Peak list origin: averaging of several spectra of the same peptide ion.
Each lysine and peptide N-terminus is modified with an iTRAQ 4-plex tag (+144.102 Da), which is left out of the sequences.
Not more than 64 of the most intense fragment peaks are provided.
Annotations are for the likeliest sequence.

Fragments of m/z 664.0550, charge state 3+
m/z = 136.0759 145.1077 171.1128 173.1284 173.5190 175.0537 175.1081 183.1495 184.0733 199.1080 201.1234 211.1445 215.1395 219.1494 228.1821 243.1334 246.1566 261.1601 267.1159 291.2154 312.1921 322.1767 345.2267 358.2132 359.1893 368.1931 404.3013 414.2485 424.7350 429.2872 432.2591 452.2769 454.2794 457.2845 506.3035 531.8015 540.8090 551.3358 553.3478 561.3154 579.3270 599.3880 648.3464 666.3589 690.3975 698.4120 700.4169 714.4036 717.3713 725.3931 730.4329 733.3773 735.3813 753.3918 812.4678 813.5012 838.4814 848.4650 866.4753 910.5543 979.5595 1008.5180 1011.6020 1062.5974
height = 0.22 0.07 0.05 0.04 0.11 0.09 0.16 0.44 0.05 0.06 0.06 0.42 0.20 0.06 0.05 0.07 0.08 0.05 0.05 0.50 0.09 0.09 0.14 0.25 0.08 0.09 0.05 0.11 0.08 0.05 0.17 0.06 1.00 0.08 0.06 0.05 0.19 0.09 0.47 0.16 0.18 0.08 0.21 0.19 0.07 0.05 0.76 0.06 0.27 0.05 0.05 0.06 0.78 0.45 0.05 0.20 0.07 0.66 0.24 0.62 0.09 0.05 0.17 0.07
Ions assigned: y1 291.2154 | y2 454.2794 | y3 553.3478 | y4 700.4169 | y5 813.5012 | y6 910.5543 | y7 1011.6020 | y7^2 506.3035 | b1 246.1566 | b2 345.2267 | b3 432.2591 | b4 579.3270 | b5 666.3589 | b6 753.3918 | b7 866.4753 | b8 979.5595 | b3-H2O 414.2485 | b4-H2O 561.3154 | b5-H2O 648.3464 | b6-H2O 735.3813 | b7-H2O 848.4650 | b9-H2O 1062.5974 | a4 551.3358 | a6 725.3931 | a7 838.4814 | int(TP-CO) 171.1128 | int(SL-CO) 173.1284 | int(PL-CO) 183.1495 | int(TP) 199.1080 | int(SL) 201.1234 | int(PL) 211.1445 | int(IT) 215.1395 | int(LF) 261.1601 | int(ITP) 312.1921 | int(PLF) 358.2132 | int(PLFV) 457.2845 | Imm-Y 136.0759 | intact tag 145.1077
Candidate peptides:
* TVSFSSLITPLFVYK [0.99]
Modifications: only the fixed ones | Formula: C91[13C]6H152N18[15N]2O24 | Calculated mass: 1989.1430 Da

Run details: Species sampled: Plasmodium falciparum. Precursor fragmentation: HCD.